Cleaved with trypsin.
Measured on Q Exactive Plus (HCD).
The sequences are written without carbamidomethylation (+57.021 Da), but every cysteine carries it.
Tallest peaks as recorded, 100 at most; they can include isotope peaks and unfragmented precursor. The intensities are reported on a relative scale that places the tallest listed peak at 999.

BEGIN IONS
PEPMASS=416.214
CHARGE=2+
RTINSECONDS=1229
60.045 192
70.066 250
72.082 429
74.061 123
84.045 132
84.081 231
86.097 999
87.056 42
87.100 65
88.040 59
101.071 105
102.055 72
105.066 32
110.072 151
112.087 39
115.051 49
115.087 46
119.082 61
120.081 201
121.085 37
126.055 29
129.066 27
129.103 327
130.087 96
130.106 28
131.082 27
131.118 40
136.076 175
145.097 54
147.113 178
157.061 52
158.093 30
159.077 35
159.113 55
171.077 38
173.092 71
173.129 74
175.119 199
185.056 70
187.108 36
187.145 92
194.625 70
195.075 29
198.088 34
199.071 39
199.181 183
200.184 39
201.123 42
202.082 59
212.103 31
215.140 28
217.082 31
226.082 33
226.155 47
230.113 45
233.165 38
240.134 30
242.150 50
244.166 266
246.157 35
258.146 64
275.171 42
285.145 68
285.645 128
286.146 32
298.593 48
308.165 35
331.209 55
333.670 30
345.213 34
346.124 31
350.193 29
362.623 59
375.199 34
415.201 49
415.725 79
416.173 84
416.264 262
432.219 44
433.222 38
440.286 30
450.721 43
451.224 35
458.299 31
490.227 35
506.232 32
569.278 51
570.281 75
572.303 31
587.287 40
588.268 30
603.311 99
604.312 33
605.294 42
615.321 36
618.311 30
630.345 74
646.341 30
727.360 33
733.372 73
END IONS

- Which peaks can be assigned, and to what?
  y1 +K	147.113
y2 +P	244.166
y3 +T	345.213
y4 +L	458.299
y6 +GD	630.345
b2 +SN	202.082
b6	588.268
y1-H2O	129.103
y1-NH3	130.087
y2-H2O	226.155
y4-H2O	440.286
y7-NH3	727.360
b2-NH3	185.056
a1	60.045
imm(P)	70.066
imm(T)	74.061
imm(K-NH3)	84.081
imm(L/I)	86.097
imm(N)	87.056
imm(D)	88.040
imm(L/I) M+1	87.100
y1-H2O M+1	130.106

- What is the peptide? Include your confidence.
  SNGDLTPK
Assignment confidence: confident, 99%

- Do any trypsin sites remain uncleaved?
  No, none.

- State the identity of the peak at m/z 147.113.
  Peak m/z 147.113 -> y1: the last residue (K), charge 1+.